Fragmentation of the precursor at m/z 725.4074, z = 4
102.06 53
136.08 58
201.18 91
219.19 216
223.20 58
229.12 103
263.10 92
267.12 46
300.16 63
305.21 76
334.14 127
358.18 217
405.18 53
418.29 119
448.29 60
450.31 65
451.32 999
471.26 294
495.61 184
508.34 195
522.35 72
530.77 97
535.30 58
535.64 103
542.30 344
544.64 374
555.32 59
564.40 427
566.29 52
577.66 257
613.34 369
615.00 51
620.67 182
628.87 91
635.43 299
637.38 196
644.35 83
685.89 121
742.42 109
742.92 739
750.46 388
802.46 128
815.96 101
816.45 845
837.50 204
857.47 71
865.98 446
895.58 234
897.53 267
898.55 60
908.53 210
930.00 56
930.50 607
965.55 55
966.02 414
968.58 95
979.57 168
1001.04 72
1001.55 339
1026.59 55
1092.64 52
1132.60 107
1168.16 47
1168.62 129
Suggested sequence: [iTRAQ8plex]-K[iTRAQ8plex]ENYLNNFVQ[Deamidated]AAFDAIK[iTRAQ8plex]
Estimated probability: 0.98
Formula: C112[13C]21H208N31[15N]3O37 | Calculated mass: 2897.6055 Da | Precursor mass error: -1.7 ppm | Bonds covered: 12 of 16 | Protein's organism: Phaeodactylum tricornutum | Observed mass: 2897.600 Da
Ions assigned: 102.06 -> imm E, 136.08 -> imm Y, 229.12 -> internal VQ[Deamidated], 263.10 -> internal FD, 334.14 -> internal AFD, 451.32 -> y1, 564.40 -> y2, 628.87 -> b5 2+, 635.43 -> y3, 685.89 -> b6 2+, 742.92 -> b7 2+, 750.46 -> y4, 816.45 -> b8 2+, 857.47 -> b9-NH3 2+, 865.98 -> b9 2+, 897.53 -> y5, 930.50 -> b10 2+, 966.02 -> b11 2+, 968.58 -> y6, 1001.55 -> b12 2+, 1132.60 -> b14 2+

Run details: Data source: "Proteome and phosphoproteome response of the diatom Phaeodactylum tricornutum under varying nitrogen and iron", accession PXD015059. Sample source (organism): Phaeodactylum tricornutum. The sample: material: cells. Proteolysis was carried out with trypsin. The instrument in this experiment was LTQ Orbitrap Velos.